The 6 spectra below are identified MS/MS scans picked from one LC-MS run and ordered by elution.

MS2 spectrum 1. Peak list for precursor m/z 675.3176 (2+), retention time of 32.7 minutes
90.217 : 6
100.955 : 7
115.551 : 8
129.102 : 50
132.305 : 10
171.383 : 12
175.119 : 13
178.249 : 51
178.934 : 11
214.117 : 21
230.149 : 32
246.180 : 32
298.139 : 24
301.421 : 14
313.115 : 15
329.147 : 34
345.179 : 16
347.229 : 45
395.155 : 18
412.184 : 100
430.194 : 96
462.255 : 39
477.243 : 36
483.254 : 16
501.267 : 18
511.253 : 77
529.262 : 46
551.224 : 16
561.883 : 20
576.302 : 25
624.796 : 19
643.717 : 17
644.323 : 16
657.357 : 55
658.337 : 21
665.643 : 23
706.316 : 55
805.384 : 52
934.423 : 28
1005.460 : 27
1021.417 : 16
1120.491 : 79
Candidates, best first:
1) TKDAEVNN[+0.9840]GSSAR (0.98)
PTMs: deamidation on N8; Theoretical neutral mass: 1348.6219 Da; Cleavages seen: 8 of 12; Precursor neutral mass: 1348.621 Da; Order not fixed by the main ion series: N7-N8, G9-A12
Interpreted peaks: 175.119 y_1, 230.149 b_2, 329.147 int(VNN[+0.9840]), 345.179 b_3, 477.243 y_5, 624.796 y_12^2+, 644.323 b_6, 706.316 y_7, 805.384 y_8, 934.423 y_9, 1005.460 y_10, 1120.491 y_11

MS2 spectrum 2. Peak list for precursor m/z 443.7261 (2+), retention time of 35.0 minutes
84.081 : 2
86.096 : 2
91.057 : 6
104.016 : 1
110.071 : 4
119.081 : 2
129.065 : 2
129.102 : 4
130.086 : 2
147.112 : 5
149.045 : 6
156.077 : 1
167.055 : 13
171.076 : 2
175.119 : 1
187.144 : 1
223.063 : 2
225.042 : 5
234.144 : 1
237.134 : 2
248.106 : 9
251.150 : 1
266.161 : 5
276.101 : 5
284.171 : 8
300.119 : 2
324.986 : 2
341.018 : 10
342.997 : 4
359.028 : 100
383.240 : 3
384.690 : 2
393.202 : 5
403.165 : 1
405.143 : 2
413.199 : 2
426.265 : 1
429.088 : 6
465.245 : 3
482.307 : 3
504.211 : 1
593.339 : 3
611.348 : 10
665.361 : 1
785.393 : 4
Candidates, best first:
1) TC[+71.0371]EVVHK (0.90)
Precursor neutral mass: 885.438 Da
Interpreted peaks: 84.081 imm K-NH3, 110.071 imm H, 129.102 y_1-H2O, 130.086 y_1-NH3, 147.112 y_1, 248.106 a_2, 266.161 y_2-H2O, 276.101 b_2, 284.171 y_2, 383.240 y_3, 384.690 y_6-NH3^2+, 393.202 y_6^2+, 403.165 int(C[+71.0371]EV), 405.143 b_3, 465.245 int(EVVH), 482.307 y_4, 504.211 b_4, 593.339 y_5-H2O, 611.348 y_5, 785.393 y_6

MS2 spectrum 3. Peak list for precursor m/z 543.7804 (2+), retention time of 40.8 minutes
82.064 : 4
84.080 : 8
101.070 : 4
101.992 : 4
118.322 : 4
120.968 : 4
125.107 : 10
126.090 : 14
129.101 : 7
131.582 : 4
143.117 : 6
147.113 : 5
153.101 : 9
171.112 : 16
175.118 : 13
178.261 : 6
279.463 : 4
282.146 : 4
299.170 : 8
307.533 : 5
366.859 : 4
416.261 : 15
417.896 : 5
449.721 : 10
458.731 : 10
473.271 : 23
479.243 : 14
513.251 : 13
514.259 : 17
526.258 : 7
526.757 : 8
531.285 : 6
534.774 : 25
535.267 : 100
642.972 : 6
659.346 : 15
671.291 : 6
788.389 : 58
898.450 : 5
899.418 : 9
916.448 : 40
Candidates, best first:
1) [+42.0106]-KQEQDQIR (0.90)
PTMs: acetylation on the N-terminus; Theoretical neutral mass: 1085.5465 Da; Cleavages seen: 6 of 7; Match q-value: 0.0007; Precursor neutral mass: 1085.546 Da; Order not fixed by the main ion series: Q6-I7
Interpreted peaks: 84.080 imm K-NH3, 101.070 imm Q, 143.117 a_1, 171.112 b_1, 175.118 y_1, 282.146 b_2-NH3, 299.170 b_2, 416.261 y_3, 449.721 y_7-H2O^2+, 458.731 y_7^2+, 514.259 y_4-NH3, 531.285 y_4, 534.774 prec-H2O^2+, 535.267 prec-NH3^2+, 659.346 y_5, 671.291 b_5, 788.389 y_6, 898.450 y_7-H2O, 899.418 y_7-NH3, 916.448 y_7

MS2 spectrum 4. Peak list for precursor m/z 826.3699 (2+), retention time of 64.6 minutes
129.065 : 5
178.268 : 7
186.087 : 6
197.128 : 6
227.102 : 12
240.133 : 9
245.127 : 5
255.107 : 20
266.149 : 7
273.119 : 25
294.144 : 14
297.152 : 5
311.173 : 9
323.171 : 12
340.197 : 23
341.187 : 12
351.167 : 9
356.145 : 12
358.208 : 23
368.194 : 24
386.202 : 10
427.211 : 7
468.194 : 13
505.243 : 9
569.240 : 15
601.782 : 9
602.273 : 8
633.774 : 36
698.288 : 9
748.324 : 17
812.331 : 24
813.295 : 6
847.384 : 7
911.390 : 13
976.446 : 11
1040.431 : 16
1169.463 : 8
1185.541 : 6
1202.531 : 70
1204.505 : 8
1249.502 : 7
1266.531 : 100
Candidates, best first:
1) GAGSLPEEVNETC[+71.0371]M[+15.9949]K (0.90)
Precursor neutral mass: 1650.725 Da
Interpreted peaks: 129.065 b_2, 186.087 b_3, 227.102 int(PE), 255.107 b_4-H2O, 273.119 b_4, 294.144 y_2, 356.145 int(PEE), 358.208 a_5, 368.194 b_5-H2O, 386.202 b_5, 468.194 y_3, 505.243 y_4-CH4SO, 569.240 y_4, 633.774 y_10^2+, 698.288 y_5, 748.324 y_6-CH4SO, 812.331 y_6, 911.390 y_7, 1040.431 y_8, 1169.463 y_9, 1202.531 y_10-CH4SO, 1249.502 y_10-NH3, 1266.531 y_10

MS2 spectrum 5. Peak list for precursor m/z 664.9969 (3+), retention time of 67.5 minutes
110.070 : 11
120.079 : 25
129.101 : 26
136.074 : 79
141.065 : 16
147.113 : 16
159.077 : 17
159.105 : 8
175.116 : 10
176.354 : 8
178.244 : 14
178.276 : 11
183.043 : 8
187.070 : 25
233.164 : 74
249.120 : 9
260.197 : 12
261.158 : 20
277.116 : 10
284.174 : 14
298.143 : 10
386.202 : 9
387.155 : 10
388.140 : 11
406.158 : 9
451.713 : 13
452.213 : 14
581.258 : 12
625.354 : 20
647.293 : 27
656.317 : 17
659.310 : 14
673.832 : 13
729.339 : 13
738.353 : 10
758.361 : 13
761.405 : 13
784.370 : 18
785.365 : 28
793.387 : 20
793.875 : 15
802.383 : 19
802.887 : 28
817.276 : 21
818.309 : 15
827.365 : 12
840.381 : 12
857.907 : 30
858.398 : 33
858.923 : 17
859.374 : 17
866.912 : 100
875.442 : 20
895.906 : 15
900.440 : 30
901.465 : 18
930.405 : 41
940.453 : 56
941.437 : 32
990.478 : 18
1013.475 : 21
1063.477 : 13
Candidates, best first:
1) LFEEQLDKN[+0.9840]NEDEKLK (0.85)
2) LFEEQLDKNN[+0.9840]EDEKLK (0.15)
These differ only in where the modification sits.
PTMs: deamidation on N9; Theoretical neutral mass: 1991.9688 Da; Cleavages seen: 9 of 15; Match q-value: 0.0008; Precursor neutral mass: 1991.969 Da; Order not fixed by the main ion series: E4-Q5, L6-K8, E11-K14
Interpreted peaks for the first candidate: 120.079 imm F, 129.101 y_1-H2O, 147.113 y_1, 233.164 a_2, 260.197 y_2, 261.158 b_2, 277.116 int(FE), 406.158 int(FEE), 647.293 b_5, 659.310 prec-NH3^3+, 673.832 y_11^2+, 761.405 y_6, 793.387 y_13-H2O^2+, 793.875 y_13-NH3^2+, 802.383 y_13^2+, 802.887 y_13^2+ M+1, 857.907 y_14-H2O^2+, 858.398 b_7-NH3, 866.912 y_14^2+, 875.442 y_7, 940.453 y_15^2+, 990.478 y_8

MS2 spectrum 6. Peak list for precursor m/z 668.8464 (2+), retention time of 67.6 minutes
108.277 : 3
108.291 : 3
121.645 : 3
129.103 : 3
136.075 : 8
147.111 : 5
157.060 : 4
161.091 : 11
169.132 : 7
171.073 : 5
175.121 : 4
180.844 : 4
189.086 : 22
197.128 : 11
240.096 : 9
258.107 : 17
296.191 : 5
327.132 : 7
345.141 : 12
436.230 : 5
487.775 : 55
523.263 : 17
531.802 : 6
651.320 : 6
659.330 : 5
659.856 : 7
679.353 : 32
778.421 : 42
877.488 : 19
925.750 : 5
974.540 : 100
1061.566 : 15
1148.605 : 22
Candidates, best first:
1) TSSSPVVK[+27.9949]SFNR (0.90)
PTMs: formylation on K8; Theoretical neutral mass: 1335.6783 Da; Cleavages seen: 9 of 11; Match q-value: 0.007; Precursor neutral mass: 1335.678 Da; Order not fixed by the main ion series: T1-S2, F10-N11
Interpreted peaks: 161.091 a_2, 169.132 int(PV-CO), 171.073 b_2-H2O, 175.121 y_1, 189.086 b_2, 197.128 int(PV), 258.107 b_3-H2O, 345.141 b_4-H2O, 436.230 y_3, 487.775 y_8^2+, 523.263 y_4, 679.353 y_5, 778.421 y_6, 877.488 y_7, 974.540 y_8, 1061.566 y_9, 1148.605 y_10

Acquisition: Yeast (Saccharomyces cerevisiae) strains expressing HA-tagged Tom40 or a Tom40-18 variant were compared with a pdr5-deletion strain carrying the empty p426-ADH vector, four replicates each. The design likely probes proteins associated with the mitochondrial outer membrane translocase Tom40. Sample conditions: organism: Saccharomyces cerevisiae. Proteins were proteolysed with trypsin. Spectra were acquired by HCD fragmentation.